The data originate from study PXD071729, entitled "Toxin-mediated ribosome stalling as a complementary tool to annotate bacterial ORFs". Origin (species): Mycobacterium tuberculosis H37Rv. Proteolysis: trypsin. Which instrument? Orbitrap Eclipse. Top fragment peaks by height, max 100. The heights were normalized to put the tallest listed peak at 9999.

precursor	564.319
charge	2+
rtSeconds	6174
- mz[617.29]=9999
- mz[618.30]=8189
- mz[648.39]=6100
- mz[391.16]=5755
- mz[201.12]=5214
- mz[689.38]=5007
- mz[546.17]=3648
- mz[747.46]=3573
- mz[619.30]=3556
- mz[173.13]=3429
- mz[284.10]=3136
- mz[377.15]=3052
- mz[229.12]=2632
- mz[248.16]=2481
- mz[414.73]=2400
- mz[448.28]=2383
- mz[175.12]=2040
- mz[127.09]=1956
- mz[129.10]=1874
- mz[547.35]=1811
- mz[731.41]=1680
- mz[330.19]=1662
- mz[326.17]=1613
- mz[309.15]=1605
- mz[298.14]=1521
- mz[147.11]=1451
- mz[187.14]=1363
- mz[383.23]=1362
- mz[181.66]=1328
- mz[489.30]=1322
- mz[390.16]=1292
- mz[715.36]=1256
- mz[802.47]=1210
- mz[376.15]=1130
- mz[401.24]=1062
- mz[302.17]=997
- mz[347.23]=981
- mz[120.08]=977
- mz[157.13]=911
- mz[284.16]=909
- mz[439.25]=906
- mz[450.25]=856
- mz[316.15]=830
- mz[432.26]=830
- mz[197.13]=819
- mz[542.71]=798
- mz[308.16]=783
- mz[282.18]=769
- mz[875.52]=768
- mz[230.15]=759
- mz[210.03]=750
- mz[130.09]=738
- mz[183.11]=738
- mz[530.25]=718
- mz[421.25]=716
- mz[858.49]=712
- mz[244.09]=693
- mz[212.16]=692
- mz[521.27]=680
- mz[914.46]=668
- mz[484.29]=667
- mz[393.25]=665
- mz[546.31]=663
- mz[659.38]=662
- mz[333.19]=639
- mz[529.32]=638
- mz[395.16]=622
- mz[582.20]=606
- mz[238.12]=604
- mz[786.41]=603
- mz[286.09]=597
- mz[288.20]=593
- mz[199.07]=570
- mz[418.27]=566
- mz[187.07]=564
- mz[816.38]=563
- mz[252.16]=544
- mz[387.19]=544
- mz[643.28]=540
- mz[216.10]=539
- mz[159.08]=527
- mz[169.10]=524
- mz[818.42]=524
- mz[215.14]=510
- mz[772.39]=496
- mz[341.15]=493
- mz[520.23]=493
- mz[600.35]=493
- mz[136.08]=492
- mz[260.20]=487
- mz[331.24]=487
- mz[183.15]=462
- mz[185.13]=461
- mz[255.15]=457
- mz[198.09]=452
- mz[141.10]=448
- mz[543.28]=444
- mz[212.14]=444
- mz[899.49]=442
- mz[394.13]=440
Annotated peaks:
m/z 129.10: y1-H2O
m/z 130.09: y1-NH3
m/z 147.11: y1
m/z 197.13: a2
m/z 260.20: y2
m/z 308.16: b3-H2O
m/z 309.15: b3-NH3
m/z 326.17: b3
m/z 331.24: y3
m/z 401.24: y4-NH3
m/z 418.27: y4
m/z 421.25: b4-H2O
m/z 439.25: b4
m/z 489.30: y5
m/z 689.38: y7
m/z 802.47: y8
Shortlist:
* (pyro)-QLTLAEASAIK, strong, 90%
Modified residues: cyclisation to pyroglutamate on the N-terminus
Monoisotopic mass: 1126.6234 Da
Bond coverage: 7 of 10
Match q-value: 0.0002
Source protein: Probable acyl-CoA dehydrogenase FadE21 (fadE21, I6XFA9)
Organism: Mycobacterium tuberculosis
Neutral mass: 1126.623 Da